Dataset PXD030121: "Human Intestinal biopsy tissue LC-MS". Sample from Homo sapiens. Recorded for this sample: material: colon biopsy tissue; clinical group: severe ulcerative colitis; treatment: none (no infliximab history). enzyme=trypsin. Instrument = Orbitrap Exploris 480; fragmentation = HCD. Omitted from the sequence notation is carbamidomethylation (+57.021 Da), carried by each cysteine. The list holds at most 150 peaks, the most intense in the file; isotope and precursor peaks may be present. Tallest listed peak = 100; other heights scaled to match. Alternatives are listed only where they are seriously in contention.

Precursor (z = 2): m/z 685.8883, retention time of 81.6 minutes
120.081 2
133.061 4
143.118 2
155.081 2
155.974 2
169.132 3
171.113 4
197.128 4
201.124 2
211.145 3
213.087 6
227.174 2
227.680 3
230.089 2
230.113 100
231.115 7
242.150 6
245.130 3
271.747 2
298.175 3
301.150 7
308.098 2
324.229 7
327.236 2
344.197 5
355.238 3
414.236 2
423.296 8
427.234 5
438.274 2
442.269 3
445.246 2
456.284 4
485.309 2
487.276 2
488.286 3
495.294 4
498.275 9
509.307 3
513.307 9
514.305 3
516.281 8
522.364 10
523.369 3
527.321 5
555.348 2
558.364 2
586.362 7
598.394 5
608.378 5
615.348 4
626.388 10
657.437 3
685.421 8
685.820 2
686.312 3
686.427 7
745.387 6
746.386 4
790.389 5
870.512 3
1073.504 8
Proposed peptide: VAALTGLPFVTAPN
P(correct): 99%
Lower-ranked matches: none in contention
Formula: C64H103N15O18 | Precursor mass error: +1.1 ppm | Bond coverage: 10 of 13 | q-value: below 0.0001 | Protein match: Fumarate hydratase, mitochondrial (FH, P07954) | Protein positions: 297-310 | Species: Homo sapiens | Peptide ends: one end was not made by the enzyme
Annotation:
  120.081 F immonium
  133.061 y1
  143.118 a2
  171.113 b2
  201.124 internal VT
  211.145 internal LP
  213.087 y2-NH3
  230.113 y2
  231.115 y2 isotope
  242.150 b3
  245.130 internal PF
  301.150 y3
  344.197 internal PFV
  355.238 b4
  438.274 b5-H2O
  445.246 internal PFVT
  456.284 b5
  485.309 a6
  495.294 b6-H2O
  513.307 b6
  514.305 b6 isotope
  516.281 internal PFVTA
  598.394 a7
  608.378 b7-H2O
  626.388 b7
  745.387 y7
  746.386 y7 isotope
  870.512 b9